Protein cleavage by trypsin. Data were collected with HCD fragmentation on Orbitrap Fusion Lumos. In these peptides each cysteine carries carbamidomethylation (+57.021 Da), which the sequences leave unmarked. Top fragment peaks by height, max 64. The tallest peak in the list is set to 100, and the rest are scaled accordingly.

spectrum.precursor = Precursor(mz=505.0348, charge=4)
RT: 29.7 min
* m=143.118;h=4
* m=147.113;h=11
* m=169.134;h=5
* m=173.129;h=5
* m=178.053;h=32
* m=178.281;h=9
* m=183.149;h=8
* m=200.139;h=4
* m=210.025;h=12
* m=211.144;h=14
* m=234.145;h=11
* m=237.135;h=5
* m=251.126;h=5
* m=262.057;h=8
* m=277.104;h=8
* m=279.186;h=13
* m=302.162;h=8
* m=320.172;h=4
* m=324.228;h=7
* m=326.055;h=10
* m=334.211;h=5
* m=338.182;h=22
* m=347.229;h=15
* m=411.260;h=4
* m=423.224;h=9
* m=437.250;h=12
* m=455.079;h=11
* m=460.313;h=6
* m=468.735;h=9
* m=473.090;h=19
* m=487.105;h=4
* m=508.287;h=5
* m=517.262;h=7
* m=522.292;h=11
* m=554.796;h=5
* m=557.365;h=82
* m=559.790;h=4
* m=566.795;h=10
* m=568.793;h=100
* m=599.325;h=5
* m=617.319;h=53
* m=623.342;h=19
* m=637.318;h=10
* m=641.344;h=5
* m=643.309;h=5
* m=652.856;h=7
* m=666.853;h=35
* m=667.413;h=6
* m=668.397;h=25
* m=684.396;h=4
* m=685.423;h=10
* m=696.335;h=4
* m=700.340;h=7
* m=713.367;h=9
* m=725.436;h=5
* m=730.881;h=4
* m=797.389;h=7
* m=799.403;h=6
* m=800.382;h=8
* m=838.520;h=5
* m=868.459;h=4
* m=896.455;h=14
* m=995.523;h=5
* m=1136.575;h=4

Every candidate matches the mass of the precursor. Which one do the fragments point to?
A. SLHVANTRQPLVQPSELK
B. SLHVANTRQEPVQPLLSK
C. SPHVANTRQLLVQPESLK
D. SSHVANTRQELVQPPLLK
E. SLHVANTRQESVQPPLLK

B
Matched fragment ions of the b and y series: 4 for A, 15 for B, 2 for C, 1 for D and 6 for E.

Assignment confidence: near certain, 99%
What each peak is: 147.113 y(1) | 173.129 a(2) | 183.149 internal PL-CO | 211.144 internal PL | 234.145 y(2) | 237.135 internal HV | 279.186 y(5)++ | 320.172 b(3)-H2O | 324.228 internal PLL | 334.211 y(6)-H2O++ | 338.182 b(3) | 347.229 y(3) | 411.260 internal PLLS | 437.250 b(4) | 460.313 y(4) | 508.287 b(5) | 557.365 y(5) | 559.790 b(10)-H2O++ | 568.793 b(10)++ | 617.319 b(11)++ | 666.853 b(12)++ | 667.413 y(6)-H2O | 668.397 y(6)-NH3 | 685.423 y(6) | 730.881 b(13)++ | 1136.575 b(10)
Probable co-eluting peptide: NLRNTNYDVFEK [z=3] - 423.224 y(3) | 522.292 y(4) | 599.325 b(5) | 637.318 y(5) | 713.367 b(6) | 800.382 y(6)